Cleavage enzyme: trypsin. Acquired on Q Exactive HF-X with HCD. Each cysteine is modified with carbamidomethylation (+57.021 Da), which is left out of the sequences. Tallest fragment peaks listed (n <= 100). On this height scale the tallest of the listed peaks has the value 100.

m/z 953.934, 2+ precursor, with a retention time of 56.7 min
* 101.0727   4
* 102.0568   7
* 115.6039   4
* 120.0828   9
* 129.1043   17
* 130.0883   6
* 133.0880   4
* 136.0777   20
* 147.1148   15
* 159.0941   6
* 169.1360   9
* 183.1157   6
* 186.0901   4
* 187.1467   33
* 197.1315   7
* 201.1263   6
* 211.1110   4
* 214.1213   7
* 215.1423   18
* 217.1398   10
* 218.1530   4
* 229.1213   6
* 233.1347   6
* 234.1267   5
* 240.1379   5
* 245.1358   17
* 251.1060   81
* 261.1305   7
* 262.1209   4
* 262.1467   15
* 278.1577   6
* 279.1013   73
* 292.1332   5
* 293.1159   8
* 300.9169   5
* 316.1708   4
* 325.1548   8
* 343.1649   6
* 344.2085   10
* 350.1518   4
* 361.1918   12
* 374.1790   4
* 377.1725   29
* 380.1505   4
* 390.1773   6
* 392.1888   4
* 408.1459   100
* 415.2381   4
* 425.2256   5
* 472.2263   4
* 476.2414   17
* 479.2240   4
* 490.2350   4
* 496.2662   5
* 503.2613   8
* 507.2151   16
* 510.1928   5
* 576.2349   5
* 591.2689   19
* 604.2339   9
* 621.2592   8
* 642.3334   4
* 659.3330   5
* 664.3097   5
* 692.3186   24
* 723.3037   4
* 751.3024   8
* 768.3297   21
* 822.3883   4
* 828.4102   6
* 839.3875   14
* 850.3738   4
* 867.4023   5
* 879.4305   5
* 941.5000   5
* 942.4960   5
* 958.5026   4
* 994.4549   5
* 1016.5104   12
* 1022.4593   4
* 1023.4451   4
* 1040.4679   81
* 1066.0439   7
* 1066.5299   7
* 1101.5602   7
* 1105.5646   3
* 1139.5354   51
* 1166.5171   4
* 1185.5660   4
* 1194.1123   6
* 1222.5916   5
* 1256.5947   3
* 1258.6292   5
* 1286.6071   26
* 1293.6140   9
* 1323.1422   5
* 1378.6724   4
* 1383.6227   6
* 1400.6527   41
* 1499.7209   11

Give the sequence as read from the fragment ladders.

Precursor record: m/z 953.934 | charge 2+ | neutral mass 1905.853 Da.

The y ions, taken from the C-terminus, build up from water plus a proton (19.018):
y1 147.1148: +128.0970 = K
y2 262.1467: +115.0319 = D
y3 377.1725: +115.0258 = D
y4 476.2414: +99.0689 = V
y5 591.2689: +115.0275 = D
y6 692.3186: +101.0497 = T
y7 839.3875: +147.0689 = F
y9 1040.4679: +201.0804 = a gap that may be N + S (this step gives no order)
y10 1139.5354: +99.0675 = V
y11 1286.6071: +147.0717 = F
y12 1400.6527: +114.0456 = N
y13 1499.7209: +99.0682 = V
MH+ exceeds the last y ion by 407.14, corresponding to residues not identified by this step

b ladder (N-terminus first), start = proton (1.007):
b2 279.1013: +278.0940 = a gap that may be D + Y, or F + M, or M + M(+15.99) (this step gives no order)
b3 408.1459: +129.0446 = E
b4 507.2151: +99.0692 = V
b5 621.2592: +114.0441 = N
b6 768.3297: +147.0705 = F
b7 867.4023: +99.0726 = V

Reading, N- to C-terminus: [278.0940 Da]EVNFV[201.0804 Da]FTDVDDK (unresolved stretches are given as masses).

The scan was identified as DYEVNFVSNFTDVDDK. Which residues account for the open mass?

DY accounts for the 278.0940 gap (calc. 278.090).
SN accounts for the 201.0804 gap (calc. 201.075).
Calculated mass 1905.827 Da; observed 1905.853 Da.

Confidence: 99%
What each peak is: y1 at 147.1148, y2 at 262.1467, y3 at 377.1725, y4 at 476.2414, y5 at 591.2689, y6 at 692.3186, y7 at 839.3875, y9 at 1040.4679, y10 at 1139.5354, y11 at 1286.6071, y12 at 1400.6527, y13 at 1499.7209, b2 at 279.1013, b3 at 408.1459, b4 at 507.2151, b5 at 621.2592, b6 at 768.3297, b7 at 867.4023, y1-H2O at 129.1043, y1-NH3 at 130.0883, y9-H2O at 1022.4593, y9-NH3 at 1023.4451, y12-NH3 at 1383.6227, b5-NH3 at 604.2339, b6-NH3 at 751.3024, b7-NH3 at 850.3738, a2 at 251.1060, a3 at 380.1505, internal-EV-CO at 201.1263, internal-EV-H2O at 211.1110, internal-VN at 214.1213, internal-EV at 229.1213, internal-NF-CO at 234.1267, internal-NF at 262.1209, internal-YE at 293.1159, internal-EVN-H2O at 325.1548, internal-EVN at 343.1649, internal-VNF at 361.1918, internal-YEV-H2O at 374.1790, internal-YEV at 392.1888, internal-EVNF at 490.2350, imm(E) at 102.0568, imm(F) at 120.0828, imm(Y) at 136.0777